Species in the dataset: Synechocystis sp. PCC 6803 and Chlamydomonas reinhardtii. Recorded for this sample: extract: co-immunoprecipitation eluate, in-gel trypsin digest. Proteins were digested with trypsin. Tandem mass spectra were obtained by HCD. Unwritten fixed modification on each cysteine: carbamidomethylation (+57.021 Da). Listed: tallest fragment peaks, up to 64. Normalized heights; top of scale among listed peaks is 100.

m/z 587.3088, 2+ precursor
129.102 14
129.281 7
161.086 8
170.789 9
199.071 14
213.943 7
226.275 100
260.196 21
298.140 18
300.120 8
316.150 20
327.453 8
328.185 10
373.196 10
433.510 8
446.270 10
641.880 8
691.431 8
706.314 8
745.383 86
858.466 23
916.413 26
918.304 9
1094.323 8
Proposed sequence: ESVLPSDVTAR (90%)
Chemical formula: C49H84N14O19; Protein's organism: Chlamydomonas reinhardtii; Neutral mass: 1172.603 Da; Residues the ladder does not order: E1-V3, P5-D7, V8-R11
Matched peaks:
ion	m/z
y7	745.383
y8	858.466
b3	316.150
b3-18	298.140
b2-18	199.071
y7^2+	373.196
y4	446.270
int(PSD)	300.120